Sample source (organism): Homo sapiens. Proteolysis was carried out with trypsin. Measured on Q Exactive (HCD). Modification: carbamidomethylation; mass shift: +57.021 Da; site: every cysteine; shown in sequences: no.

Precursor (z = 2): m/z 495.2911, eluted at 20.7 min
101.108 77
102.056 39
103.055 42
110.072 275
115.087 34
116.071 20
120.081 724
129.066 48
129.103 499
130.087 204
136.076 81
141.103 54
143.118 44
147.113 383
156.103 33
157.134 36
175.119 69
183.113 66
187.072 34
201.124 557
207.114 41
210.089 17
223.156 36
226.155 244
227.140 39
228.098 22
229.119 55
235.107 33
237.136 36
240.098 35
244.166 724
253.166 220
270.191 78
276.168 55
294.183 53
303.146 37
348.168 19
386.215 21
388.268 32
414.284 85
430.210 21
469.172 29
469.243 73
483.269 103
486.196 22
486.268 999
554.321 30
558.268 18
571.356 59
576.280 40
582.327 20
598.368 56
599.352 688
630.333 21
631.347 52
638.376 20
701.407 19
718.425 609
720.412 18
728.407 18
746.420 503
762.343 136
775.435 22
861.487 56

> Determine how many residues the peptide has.
8 residues long.

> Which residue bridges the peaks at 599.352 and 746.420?
The spacing comes out at 147.068. That corresponds to phenylalanine (F), residue mass 147.068.

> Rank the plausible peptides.
LRTDLFPK
Match confidence: 99%

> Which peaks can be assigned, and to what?
147.113 y1
244.166 y2
270.191 b2
486.268 b4
599.352 b5
746.420 b6
129.103 y1-H2O
130.087 y1-NH3
226.155 y2-H2O
227.140 y2-NH3
253.166 b2-NH3
469.243 b4-NH3
582.327 b5-NH3
728.407 b6-H2O
571.356 a5
718.425 a6
201.124 int(DL-CO)
229.119 int(DL)
101.108 immonium K
120.081 immonium F

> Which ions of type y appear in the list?
y1 and y2.

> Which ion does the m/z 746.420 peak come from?
The ion observed at m/z 746.420 is b6. It represents the first 6 residues (LRTDLF), charge 1+.

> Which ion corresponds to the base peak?
The peak at m/z 486.268 is assigned to b4, which represents the first 4 residues (LRTD), charge 1+.

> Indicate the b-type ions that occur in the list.
b2, b4, b5 and b6.